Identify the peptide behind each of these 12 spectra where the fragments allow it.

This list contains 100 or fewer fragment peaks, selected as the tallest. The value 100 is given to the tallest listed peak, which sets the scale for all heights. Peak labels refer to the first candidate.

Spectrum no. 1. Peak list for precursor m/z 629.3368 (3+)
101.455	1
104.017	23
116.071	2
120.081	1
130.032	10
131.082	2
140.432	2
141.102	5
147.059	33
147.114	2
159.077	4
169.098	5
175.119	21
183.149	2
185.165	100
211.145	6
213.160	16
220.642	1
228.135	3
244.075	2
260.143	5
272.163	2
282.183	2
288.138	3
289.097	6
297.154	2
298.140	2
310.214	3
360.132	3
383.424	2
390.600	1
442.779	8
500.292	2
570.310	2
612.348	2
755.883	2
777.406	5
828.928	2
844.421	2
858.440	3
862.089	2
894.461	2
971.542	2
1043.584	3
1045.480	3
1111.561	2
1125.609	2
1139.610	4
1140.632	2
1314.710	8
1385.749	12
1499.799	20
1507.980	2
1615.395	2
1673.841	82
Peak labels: immonium F (120.081), internal AS-CO (131.082), internal AS (159.077), y1 (175.119), a2 (185.165), b2 (213.160), internal IC[+71.0371]-CO (260.143), internal IC[+71.0371] (288.138), internal C[+71.0371]N (289.097), internal C[+71.0371]NA (360.132), y7^2+ (442.779), y8^2+ (500.292), y5-NH3 (612.348), y11 (1314.710), y12 (1385.749), y13 (1499.799), y14 (1673.841)
Candidate peptides:
1. VIC[+71.0371]NASVEDRVPPFLR: 90%
Protein match: Ribonuclease PH (rph, P28619)

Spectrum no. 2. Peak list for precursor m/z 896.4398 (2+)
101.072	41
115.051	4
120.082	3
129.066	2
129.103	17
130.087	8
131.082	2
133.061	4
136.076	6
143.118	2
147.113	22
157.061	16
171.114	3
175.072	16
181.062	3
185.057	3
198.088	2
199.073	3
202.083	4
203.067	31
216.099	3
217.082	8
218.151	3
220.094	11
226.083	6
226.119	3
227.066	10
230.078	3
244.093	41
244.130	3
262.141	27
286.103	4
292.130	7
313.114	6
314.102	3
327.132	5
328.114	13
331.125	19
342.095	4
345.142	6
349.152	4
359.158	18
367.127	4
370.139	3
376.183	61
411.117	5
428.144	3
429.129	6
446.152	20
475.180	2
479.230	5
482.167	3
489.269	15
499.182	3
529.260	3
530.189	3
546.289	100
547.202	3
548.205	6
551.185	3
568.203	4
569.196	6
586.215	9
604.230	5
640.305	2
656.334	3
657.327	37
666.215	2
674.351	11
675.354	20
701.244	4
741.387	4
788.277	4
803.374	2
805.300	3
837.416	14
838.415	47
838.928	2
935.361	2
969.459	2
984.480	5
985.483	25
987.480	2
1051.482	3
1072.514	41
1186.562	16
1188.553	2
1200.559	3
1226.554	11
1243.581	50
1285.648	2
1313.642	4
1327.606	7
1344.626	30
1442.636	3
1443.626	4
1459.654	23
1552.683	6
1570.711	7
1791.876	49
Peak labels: y1-H2O (129.103), y1-NH3 (130.087), y1 (147.113), y2 (218.151), y4 (479.230), b13^2+ (657.327), b7 (741.387), y16^2+ (838.928), y10 (1051.482), b12 (1200.559), a13 (1285.648), b13 (1313.642), prec (1791.876)
Candidate peptides:
1. DAELRGVPSSGMIC[+71.0371]SAK: 90%
Protein match: Putative tRNA-binding protein YtpR (ytpR, O34943)

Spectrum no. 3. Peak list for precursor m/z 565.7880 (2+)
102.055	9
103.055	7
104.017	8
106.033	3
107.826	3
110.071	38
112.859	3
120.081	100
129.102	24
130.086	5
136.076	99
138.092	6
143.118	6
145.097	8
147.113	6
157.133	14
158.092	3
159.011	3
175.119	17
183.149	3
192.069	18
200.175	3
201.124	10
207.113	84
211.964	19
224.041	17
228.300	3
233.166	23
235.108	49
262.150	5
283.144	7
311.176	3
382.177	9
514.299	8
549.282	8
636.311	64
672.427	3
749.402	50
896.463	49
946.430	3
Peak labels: immonium F (120.081), immonium Y (136.076), y1-NH3 (158.092), y1 (175.119), internal IS (201.124), a2 (207.113), b2 (235.108), y2 (262.150), b3 (382.177), y4 (549.282), y5 (636.311), y6 (749.402), y7 (896.463)
Candidate peptides:
1. AYFISC[+71.0371]LSR: 90%
Protein match: Negative transcriptional regulator PadR (padR, P94443)

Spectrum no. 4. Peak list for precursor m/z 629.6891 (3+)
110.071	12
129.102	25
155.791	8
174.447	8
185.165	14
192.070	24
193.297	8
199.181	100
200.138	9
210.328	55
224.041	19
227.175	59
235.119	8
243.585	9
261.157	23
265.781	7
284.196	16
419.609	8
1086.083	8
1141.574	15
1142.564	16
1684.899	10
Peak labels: immonium H (110.071), y1-H2O (129.102), a2 (199.181), b2 (227.175), internal HP (235.119), y2 (261.157), internal VLA (284.196), y10 (1141.574)
Candidate peptides:
1. ILVLAVHPHMETSVVNK: 60%

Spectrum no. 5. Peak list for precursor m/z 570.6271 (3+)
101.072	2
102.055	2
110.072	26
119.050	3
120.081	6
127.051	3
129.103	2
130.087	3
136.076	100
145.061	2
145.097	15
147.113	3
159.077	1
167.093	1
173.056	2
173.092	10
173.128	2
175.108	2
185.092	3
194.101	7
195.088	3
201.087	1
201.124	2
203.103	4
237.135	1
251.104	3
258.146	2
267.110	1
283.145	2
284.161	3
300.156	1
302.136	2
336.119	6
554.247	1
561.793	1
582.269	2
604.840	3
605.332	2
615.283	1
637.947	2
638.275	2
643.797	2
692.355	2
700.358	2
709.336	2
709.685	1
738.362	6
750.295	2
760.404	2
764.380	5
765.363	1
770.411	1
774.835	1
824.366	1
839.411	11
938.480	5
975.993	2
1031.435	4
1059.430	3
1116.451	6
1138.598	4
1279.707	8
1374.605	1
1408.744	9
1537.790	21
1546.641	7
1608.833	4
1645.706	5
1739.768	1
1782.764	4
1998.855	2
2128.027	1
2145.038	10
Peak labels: immonium Q (101.072), immonium E (102.055), y1-H2O (129.103), y1-NH3 (130.087), immonium Y (136.076), a2 (145.097), y1 (147.113), internal AS (159.077), b2 (173.092), internal AE (201.087), internal SY (251.104), y2-NH3 (258.146), b3 (302.136), y10^2+ (604.840), y11 (1279.707), y12 (1408.744), y13 (1537.790), y14 (1608.833)
Candidate peptides:
1. TAEEASSYIRDVIQK: 90%
Protein match: Lactate utilization protein B (lutB, O07021)

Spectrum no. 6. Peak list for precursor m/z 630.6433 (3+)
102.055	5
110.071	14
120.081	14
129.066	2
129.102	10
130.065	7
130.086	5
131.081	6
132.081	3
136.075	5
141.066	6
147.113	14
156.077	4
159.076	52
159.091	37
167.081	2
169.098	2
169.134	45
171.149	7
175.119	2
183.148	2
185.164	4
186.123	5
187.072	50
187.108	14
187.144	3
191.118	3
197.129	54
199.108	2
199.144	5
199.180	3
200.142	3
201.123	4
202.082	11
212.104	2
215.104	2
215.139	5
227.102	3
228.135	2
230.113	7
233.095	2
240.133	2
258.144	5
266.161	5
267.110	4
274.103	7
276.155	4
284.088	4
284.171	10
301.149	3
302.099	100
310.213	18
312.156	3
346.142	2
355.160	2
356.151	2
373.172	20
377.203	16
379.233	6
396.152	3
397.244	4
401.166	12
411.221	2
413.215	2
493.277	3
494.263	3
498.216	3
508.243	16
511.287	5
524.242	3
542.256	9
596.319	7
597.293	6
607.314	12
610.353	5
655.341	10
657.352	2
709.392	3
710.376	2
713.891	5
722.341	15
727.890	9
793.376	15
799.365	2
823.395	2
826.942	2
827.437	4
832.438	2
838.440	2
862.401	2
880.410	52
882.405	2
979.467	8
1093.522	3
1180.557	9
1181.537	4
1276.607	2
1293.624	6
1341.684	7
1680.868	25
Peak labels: immonium E (102.055), y1-H2O (129.102), y1-NH3 (130.086), y1 (147.113), a2 (159.076), internal VS-H2O (169.098), internal VP-CO (169.134), b2 (187.072), internal VS (187.108), internal VP (197.129), internal IS (201.123), internal SN (202.082), internal DV (215.104), internal MT (233.095), y2-H2O (258.144), a3 (274.103), y2 (276.155), b3-H2O (284.088), internal SNV (301.149), b3 (302.099), internal PVI (310.213), internal DVP (312.156), internal DVM (346.142), a4 (373.172), y3 (377.203), internal PVIS (397.244), b4 (401.166), internal DVPV (411.221), b5 (498.216), y4 (508.243), internal PVISN (511.287), b6 (597.293), y5 (607.314), internal PVISNV (610.353), b7 (710.376), y6 (722.341), y7 (793.376), y8-H2O (862.401), y8 (880.410), y9 (979.467), y10 (1093.522), y11 (1180.557), y12-NH3 (1276.607), y12 (1293.624)
Candidate peptides:
1. DADVPVISNVSADVMTEK: 99%
Protein match: Malonyl CoA-acyl carrier protein transacylase (fabD, P71019)

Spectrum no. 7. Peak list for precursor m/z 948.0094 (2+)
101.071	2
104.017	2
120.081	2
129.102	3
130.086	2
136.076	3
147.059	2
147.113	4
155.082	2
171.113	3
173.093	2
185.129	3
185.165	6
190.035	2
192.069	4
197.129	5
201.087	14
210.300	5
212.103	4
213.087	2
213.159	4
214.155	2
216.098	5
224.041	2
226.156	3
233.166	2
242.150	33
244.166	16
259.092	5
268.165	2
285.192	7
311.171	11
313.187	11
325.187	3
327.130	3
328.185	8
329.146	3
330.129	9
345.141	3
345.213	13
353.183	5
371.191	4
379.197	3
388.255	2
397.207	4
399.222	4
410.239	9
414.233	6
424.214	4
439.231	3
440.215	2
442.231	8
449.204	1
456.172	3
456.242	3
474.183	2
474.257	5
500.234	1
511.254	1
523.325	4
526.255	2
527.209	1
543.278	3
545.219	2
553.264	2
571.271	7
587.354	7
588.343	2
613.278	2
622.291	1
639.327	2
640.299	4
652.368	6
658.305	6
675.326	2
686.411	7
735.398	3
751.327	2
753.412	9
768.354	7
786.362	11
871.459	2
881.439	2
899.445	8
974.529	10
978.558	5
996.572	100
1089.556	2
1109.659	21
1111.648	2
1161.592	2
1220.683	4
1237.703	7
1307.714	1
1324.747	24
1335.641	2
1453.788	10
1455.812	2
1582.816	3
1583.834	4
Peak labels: a2 (101.071), y1-H2O (129.102), y1-NH3 (130.086), y1 (147.113), internal GL (171.113), internal AE-CO (173.093), internal LA (185.129), internal VL-CO (185.165), internal AE (201.087), internal PN (212.103), internal VL (213.159), a3 (214.155), internal SQ (216.098), y2-H2O (226.156), b3 (242.150), y2 (244.166), internal EE (259.092), a4 (285.192), internal PNV (311.171), b4 (313.187), internal IPN (325.187), internal ESQ-H2O (327.130), y3-NH3 (328.185), internal AEE (330.129), internal ESQ (345.141), y3 (345.213), internal GLAE (371.191), internal PNVV (410.239), a5 (414.233), b5-H2O (424.214), b5 (442.231), y4-H2O (456.242), internal EESQ (474.183), y4 (474.257), internal PNVVL (523.325), a6 (543.278), b6-H2O (553.264), b6 (571.271), b7-H2O (640.299), internal PNVVLE (652.368), b7 (658.305), y6 (686.411), b8-H2O (768.354), b8 (786.362), b9-H2O (881.439), b9 (899.445), y9-H2O (978.558), y9 (996.572), y10 (1109.659), y11-NH3 (1220.683), y12-NH3 (1307.714), y12 (1324.747), y13 (1453.788)
Candidate peptides:
1. AGLAEESQIPNVVLETPK: 99%
Protein match: Arginine--tRNA ligase (argS, P46906)

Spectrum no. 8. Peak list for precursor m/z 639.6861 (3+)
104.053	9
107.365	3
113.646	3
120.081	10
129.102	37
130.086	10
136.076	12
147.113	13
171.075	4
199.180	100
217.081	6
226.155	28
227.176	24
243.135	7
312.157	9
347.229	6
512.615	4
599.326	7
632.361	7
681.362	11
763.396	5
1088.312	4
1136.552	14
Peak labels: immonium M (104.053), y1-H2O (129.102), y1-NH3 (130.086), y1 (147.113), a2 (199.180), internal ES (217.081), internal PK (226.155), b2 (227.176), internal IE (243.135), y3 (347.229), internal PKMIE (599.326), y6 (632.361), y12^2+ (681.362), y7 (763.396)
Candidate peptides:
1. LIESIPKMIEMGIDSLK: 90%
Protein match: tRNA hydroxylation protein P1 (trhP1, O32034)

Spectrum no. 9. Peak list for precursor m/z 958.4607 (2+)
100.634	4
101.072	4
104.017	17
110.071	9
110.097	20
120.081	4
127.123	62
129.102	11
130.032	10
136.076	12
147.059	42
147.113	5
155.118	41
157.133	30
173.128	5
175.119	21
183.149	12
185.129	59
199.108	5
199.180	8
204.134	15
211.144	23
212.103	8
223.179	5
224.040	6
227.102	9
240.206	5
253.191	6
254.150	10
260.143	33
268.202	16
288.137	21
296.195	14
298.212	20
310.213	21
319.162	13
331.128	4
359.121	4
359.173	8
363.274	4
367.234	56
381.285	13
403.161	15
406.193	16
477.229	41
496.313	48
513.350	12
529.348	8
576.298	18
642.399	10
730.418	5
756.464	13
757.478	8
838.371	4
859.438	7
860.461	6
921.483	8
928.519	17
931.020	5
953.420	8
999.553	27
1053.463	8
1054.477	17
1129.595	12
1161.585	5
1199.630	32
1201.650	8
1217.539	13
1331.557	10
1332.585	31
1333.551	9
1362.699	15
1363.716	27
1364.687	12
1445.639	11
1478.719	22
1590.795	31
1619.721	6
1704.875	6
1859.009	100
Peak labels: immonium F (120.081), y1-H2O (129.102), immonium Y (136.076), y1 (147.113), a2 (157.133), b2 (185.129), y2 (204.134), b3 (298.212), y3 (319.162), y4 (406.193), y5 (477.229), y6 (576.298)
Candidate peptides:
1. ALIC[+71.0371]IDYTNDFVASDGK: 90%
Protein match: Uncharacterized isochorismatase family protein PncA (pncA, O32091)

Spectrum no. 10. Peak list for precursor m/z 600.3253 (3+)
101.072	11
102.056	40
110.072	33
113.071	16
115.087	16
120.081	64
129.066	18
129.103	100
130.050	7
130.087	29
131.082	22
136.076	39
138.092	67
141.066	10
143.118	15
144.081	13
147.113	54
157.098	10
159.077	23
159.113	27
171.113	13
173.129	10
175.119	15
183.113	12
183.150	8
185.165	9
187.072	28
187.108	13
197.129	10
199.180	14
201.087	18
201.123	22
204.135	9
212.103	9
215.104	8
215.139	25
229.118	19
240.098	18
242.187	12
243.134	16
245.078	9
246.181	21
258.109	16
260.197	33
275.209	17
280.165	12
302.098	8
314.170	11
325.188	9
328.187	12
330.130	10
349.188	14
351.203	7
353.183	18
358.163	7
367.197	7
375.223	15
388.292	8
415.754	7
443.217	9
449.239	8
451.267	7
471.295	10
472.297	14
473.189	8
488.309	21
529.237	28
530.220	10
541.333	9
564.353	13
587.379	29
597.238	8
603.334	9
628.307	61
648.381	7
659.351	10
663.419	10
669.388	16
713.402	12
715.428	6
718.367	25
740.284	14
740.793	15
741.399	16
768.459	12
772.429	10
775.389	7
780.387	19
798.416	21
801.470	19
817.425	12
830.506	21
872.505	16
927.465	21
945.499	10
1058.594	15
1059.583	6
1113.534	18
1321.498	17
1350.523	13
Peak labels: immonium E (102.056), y1-H2O (129.103), y1-NH3 (130.087), y1 (147.113), internal GEA-H2O (240.098), y2-H2O (242.187), internal GEA (258.109), y2 (260.197), internal DVV (314.170), internal VLD (328.187), internal EEV (358.163), y3 (375.223), y4 (488.309), b4 (529.237), y5 (587.379), b5 (628.307), b6 (741.399), b7-H2O (780.387), b7 (798.416), y7 (801.470), y8 (872.505), b8 (927.465), b10 (1113.534)
Candidate peptides:
1. NREEVLGEADVVLDIK: 99%
Protein match: Probable N-acetyl-alpha-D-glucosaminyl L-malate deacetylase 2 (bshB2, O31857)

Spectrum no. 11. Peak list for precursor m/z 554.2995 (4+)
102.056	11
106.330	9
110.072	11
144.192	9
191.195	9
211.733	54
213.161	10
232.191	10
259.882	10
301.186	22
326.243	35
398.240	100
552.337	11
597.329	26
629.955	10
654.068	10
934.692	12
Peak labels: immonium E (102.056), immonium H (110.072), y3 (301.186), y4 (398.240), y6 (597.329)
Candidate peptides:
1. LTDPNDLLHSGVEIIAQPPGK: 60%

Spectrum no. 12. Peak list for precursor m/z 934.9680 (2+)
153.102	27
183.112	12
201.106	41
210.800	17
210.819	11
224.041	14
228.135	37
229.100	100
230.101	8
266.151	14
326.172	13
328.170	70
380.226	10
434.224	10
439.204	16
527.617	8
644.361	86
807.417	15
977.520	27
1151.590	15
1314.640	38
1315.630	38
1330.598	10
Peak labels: b2 (228.135), internal PID (326.172), internal PMV (328.170), y4 (434.224), b4-NH3 (439.204), y6 (644.361), y7 (807.417), y9 (977.520), y10 (1151.590), y11 (1314.640)
Candidate peptides:
1. LNPMVYC[+71.0371]GLYPIDTAK: 90%
Protein match: Elongation factor 4 (lepA, P37949)

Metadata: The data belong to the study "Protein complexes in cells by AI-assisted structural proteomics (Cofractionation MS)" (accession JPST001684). The sample was prepared from Bacillus subtilis subsp. subtilis str. 168. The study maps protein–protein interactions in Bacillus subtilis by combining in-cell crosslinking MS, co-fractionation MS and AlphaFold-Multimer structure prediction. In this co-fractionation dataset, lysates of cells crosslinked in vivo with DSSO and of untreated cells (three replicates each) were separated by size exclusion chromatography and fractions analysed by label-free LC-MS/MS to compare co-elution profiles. Proteins were cut into peptides with trypsin. Data were collected on Q Exactive.